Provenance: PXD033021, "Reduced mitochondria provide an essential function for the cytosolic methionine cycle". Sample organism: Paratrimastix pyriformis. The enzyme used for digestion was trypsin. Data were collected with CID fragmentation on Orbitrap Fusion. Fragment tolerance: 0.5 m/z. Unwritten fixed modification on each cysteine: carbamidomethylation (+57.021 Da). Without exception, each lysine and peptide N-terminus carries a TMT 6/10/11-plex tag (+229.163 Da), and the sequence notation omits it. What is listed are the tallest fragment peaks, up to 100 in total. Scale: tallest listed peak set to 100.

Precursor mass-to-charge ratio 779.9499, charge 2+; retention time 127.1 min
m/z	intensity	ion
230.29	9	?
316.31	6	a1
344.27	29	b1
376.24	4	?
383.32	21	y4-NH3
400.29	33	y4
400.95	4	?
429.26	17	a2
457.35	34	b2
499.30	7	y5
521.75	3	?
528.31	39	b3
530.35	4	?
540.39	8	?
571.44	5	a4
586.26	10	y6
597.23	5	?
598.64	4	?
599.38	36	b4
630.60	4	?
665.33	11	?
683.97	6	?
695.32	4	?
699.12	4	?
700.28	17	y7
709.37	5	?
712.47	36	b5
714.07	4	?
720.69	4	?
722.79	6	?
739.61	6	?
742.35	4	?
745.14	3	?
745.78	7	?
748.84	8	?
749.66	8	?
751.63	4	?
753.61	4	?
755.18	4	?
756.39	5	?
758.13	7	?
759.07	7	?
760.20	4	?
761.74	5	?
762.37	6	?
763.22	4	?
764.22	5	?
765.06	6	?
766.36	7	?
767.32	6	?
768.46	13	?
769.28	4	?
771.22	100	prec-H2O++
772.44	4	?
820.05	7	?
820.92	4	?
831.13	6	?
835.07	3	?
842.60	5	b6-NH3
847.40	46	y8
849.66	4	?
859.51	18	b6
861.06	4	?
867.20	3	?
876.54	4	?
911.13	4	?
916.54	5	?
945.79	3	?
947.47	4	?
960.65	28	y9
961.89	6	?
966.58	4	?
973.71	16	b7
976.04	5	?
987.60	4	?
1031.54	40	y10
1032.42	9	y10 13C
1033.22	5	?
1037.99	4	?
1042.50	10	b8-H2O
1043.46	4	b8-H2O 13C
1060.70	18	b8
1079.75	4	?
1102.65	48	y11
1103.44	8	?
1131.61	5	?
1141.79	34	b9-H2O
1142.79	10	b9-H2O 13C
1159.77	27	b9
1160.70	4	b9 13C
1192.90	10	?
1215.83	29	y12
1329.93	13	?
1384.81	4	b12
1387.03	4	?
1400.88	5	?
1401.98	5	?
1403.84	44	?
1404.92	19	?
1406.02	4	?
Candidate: NLAALFNSVPGAR
Assignment confidence: 0.99
Lower-ranked matches: none in contention
Chemical formula: C67[13C]4H116N19[15N]O19
Calculated monoisotopic mass: 1557.8830 Da
Error: +1.4 ppm
Explained intensity: 64%
Bond coverage: 10 of 12
From protein: Narbonolide/10-deoxymethynolide synthase PikA1 (PAPYR_8948, A0ABQ8U9J5)
Protein's organism: Paratrimastix pyriformis
Termini: one end was not made by the enzyme